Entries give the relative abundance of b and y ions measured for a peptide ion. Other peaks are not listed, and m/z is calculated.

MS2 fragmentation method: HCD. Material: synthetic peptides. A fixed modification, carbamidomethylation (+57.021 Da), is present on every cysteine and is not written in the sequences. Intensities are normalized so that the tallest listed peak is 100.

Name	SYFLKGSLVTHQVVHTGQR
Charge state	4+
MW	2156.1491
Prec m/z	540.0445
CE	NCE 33
m/z	Int.	Annotation
759.910	100	y14++
531.284	93	y9++
461.247	89	y4+
581.807	78	y10++
549.641	76	y15+++
175.119	64	y1+
636.359	64	y17+++
697.374	64	y6+
598.306	60	y5+
251.103	47	b2+
796.442	47	y7+
924.501	47	y8+
398.171	42	b3+
731.400	42	y13++
681.364	40	b12++
360.199	38	y3+
823.958	38	y15++
511.255	27	b4+
631.342	27	y11++
780.433	22	b14++
896.488	22	b8+
233.130	20	y6+++
299.656	20	y5++
END

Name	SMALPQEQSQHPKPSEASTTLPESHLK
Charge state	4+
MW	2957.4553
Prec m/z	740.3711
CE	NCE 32
m/z	Int.	Annotation
290.117	100	b3+
710.383	72	y6+
219.080	68	b2+
852.761	49	y23+++
355.695	15	y6++
861.457	10	y16++
403.201	9	b4+
484.288	9	y4+
923.941	9	b17++
748.883	8	y14++
823.467	8	y7+
890.456	7	y24+++
1166.082	7	y21++
1496.759	7	y14+
147.113	5	y1+
757.355	5	b7+
1025.563	5	y9+
1037.532	5	y19++
260.197	4	y2+
397.256	4	y3+
613.330	4	y5+
628.312	4	b6+
731.859	4	b13++
1112.595	4	y10+
1101.561	3	y20++
1183.632	3	y11+
412.237	2	y7++
780.385	2	b14++
820.410	2	y22+++
914.135	2	y25+++
929.987	2	y17++
1278.638	2	y23++
777.724	1	y21+++
812.931	1	y15++
888.423	1	b16++
900.429	1	b25+++
1068.505	1	b20++
1230.112	1	y22++
1237.563	1	b11+
1721.907	1	y16+
END

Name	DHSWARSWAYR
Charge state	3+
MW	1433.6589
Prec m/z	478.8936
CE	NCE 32
m/z	Int.	Annotation
591.794	100	y9++
253.093	36	b2+
548.278	27	y8++
175.119	16	y1+
455.238	6	y7++
682.331	6	y5+
409.219	5	y3+
595.299	5	y4+
340.125	4	b3+
338.182	2	y2+
419.720	1	y6++
END

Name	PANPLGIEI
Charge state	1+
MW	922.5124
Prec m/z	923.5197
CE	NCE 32
m/z	Int.	Annotation
283.140	100	b3+
641.387	95	y6+
550.298	52	b6+
663.382	39	b7+
380.193	35	b4+
169.097	15	b2+
493.277	14	b5+
END

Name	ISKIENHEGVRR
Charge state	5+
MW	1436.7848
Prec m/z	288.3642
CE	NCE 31
m/z	Int.	Annotation
175.119	100	y1+
498.752	81	y8++
434.231	60	y7++
308.680	40	y5++
377.209	40	y6++
244.159	37	y4++
251.809	22	y6+++
487.310	19	y4+
555.294	14	y9++
616.353	9	y5+
370.532	7	y9+++
442.241	6	y11+++
329.218	5	b3+
END